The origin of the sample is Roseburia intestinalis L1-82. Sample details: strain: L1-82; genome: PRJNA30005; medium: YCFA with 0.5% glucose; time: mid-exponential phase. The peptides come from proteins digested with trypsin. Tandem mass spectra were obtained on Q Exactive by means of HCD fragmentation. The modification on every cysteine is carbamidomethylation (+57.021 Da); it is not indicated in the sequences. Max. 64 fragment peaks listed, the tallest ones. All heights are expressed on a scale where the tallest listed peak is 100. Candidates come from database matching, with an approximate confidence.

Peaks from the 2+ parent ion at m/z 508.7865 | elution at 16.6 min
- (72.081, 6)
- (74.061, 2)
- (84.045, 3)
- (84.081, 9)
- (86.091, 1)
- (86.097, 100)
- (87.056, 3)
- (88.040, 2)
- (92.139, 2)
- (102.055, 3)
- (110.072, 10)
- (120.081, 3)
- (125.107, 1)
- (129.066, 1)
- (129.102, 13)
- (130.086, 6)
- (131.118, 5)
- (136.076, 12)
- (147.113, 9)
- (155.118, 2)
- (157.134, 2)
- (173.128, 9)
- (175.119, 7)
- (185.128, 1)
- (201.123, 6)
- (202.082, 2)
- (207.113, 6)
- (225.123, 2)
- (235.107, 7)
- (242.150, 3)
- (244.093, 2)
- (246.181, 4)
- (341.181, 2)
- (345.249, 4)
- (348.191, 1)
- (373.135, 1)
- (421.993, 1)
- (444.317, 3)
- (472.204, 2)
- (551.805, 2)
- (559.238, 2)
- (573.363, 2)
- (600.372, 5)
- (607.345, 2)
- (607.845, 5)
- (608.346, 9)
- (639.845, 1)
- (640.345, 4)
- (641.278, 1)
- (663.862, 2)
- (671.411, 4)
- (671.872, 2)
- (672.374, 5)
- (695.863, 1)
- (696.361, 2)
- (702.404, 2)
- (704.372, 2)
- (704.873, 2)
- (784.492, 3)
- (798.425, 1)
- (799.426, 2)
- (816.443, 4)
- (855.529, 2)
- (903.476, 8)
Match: LSNEEVVVK (confidence 0.99)
Chemical formula: C44H77N11O16 | Theoretical neutral mass: 1015.5550 Da | Matched intensity: 61% | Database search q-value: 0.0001 | Protein: Translation initiation factor IF-2 (infB, C7GDK7) | Residues: 810-818 | Observed mass: 1015.558 Da
Fragment matches: 86.097 = immonium L/I, 129.102 = y1-H2O, 84.081 = immonium K-NH3, 173.128 = a2, 147.113 = y1, 903.476 = y8, 201.123 = b2, 130.086 = y1-NH3, 72.081 = immonium V, 816.443 = y7, 246.181 = y2, 345.249 = y3, 87.056 = immonium N, 84.045 = immonium E-H2O, 444.317 = y4, 102.055 = immonium E, 573.363 = y5, 244.093 = internal NE, 472.204 = internal NEEV, 702.404 = y6, 799.426 = y7-NH3, 202.082 = internal SN, 373.135 = internal NEE